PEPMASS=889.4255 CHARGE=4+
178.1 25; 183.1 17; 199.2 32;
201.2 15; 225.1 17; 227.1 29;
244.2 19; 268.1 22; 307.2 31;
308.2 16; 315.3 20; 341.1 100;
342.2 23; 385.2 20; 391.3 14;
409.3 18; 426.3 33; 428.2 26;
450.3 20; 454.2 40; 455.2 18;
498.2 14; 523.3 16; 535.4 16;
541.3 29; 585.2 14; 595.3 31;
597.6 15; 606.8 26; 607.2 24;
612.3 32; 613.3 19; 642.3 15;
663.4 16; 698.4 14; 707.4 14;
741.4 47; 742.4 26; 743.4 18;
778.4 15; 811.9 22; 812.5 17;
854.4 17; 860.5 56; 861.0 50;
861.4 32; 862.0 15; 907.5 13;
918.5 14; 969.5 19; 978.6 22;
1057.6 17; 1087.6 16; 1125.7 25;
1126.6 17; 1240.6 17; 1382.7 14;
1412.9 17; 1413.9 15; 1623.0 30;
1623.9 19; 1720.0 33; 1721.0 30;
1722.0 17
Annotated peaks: none made
Suggested sequence: none found
Neutral mass: 3553.673 Da

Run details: Proteins were proteolysed with trypsin. Spectra were acquired by HCD fragmentation. Expect fragment mass errors of up to 0.5 m/z.